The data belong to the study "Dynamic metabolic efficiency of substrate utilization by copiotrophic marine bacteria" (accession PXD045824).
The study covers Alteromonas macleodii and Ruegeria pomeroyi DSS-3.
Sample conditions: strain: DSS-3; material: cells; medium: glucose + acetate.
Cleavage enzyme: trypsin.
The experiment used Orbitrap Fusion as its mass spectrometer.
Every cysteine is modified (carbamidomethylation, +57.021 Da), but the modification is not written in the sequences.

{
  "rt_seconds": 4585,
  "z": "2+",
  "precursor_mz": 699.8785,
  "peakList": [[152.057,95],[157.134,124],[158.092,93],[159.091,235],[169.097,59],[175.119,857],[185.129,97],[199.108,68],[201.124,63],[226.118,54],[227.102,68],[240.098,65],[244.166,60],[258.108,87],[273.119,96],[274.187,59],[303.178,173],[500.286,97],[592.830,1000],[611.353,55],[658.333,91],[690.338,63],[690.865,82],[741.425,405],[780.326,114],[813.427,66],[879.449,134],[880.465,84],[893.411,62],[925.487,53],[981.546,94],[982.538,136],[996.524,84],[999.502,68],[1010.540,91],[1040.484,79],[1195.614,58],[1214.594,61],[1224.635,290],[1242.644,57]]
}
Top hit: VDWTRPAVAIDR [good, 90%]
Formula: C62H99N19O18
Calculated mass: 1397.7415 Da
Error: +0.6 ppm
Share of listed intensity explained: 64%
Bonds covered: 5 of 11
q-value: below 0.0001
Protein: Methionyl-tRNA formyltransferase (fmt, Q5LNI8)
Species: Ruegeria pomeroyi
Residues the ladder does not order: V1-D2, W3-R5, P6-V8, I10-D11
Fragment assignments: [(592.830, "y10 2+"), (175.119, "y1"), (741.425, "y7"), (1224.635, "b11"), (159.091, "immonium W"), (157.134, "int(AI-CO)"), (185.129, "int(AI)"), (273.119, "y2-NH3"), (981.546, "y9-NH3"), (158.092, "y1-NH3"), (658.333, "b5"), (996.524, "b9"), (690.865, "p-H2O 2+"), (169.097, "int(PA)"), (925.487, "b8")]